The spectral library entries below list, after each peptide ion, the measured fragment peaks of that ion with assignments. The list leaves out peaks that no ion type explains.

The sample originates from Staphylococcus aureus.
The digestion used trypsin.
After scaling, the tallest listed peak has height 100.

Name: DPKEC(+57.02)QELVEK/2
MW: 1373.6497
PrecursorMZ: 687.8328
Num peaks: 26
129.103 31 y1-H2O
130.087 6 y1-NH3
147.113 16 y1
185.093 4 a2
213.088 3 b2
226.156 12 int(PK)
258.145 13 y2-H2O
276.156 17 y2
341.184 2 b3
355.199 4 int(PKE)
375.226 7 y3
488.311 4 y4
500.727 2 b8^2
547.184 2 int(EC(+57.02)QE)
573.282 3 y9-NH3^2
581.793 19 y9^2
617.348 2 y5
630.320 100 y10^2
745.416 3 y6
772.333 2 int(PKEC(+57.02)QE)
905.441 9 y7
1000.451 3 b8
1016.482 2 y8-H2O
1034.484 21 y8
1099.510 2 b9
1162.576 5 y9
Confidence: 99%

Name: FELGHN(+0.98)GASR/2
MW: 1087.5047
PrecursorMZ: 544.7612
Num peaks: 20
84.045 11 E-H2O immonium
86.097 100 L/I immonium
110.072 13 H immonium
112.087 10 R-NH3 immonium
120.081 50 F immonium
158.092 44 y1-NH3
175.119 20 y1
249.122 40 a2
277.118 70 b2
321.652 44 y6^2
350.161 44 b6^2
390.208 45 b3
406.704 45 y8^2
423.199 12 int(LGHN(+0.98))
462.222 18 y9-H2O^2
471.225 15 y9^2
505.235 63 y5
642.287 16 y6
699.318 56 b6
812.398 29 y8
Confidence: 99%